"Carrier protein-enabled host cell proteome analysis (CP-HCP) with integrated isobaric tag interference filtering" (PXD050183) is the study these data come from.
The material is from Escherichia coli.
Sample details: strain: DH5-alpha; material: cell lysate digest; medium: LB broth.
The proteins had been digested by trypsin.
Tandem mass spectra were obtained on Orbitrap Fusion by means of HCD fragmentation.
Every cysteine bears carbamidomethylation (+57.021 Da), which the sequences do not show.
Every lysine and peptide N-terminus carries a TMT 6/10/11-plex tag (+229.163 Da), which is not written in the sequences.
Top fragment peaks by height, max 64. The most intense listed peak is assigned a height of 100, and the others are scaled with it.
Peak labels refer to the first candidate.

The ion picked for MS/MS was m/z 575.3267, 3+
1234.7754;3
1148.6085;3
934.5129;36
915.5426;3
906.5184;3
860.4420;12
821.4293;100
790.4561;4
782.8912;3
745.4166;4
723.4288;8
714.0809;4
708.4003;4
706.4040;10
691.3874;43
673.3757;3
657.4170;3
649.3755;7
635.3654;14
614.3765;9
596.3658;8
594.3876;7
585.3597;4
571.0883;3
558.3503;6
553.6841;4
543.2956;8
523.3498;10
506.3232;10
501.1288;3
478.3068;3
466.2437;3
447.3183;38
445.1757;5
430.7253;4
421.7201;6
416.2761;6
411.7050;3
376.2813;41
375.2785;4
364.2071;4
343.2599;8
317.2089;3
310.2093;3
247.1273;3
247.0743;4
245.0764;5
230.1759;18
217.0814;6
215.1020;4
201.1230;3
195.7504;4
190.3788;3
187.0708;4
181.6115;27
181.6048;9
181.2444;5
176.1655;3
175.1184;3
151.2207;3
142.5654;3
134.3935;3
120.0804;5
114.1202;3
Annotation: 187.0708 (internal AD), 217.0814 (internal DE-CO), 245.0764 (internal DE), 343.2599 (b1), 376.2813 (y1), 447.3183 (y2), 506.3232 (b2), 558.3503 (y3-H2O), 635.3654 (b3), 673.3757 (y4-H2O), 691.3874 (y4), 706.4040 (b4), 790.4561 (y5), 821.4293 (b5), 906.5184 (a6), 934.5129 (b6), 1148.6085 (b8)
Candidate sequences: {"LYEADLVDEAK": 0.99}
PTMs: only the fixed ones
Calculated mass: 1722.9446 Da
Explained intensity: 57%
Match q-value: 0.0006
From protein: Phosphoglycerate kinase (pgk, Q8XD03)
Organism: Escherichia coli
Peptide ends: one end was not made by the enzyme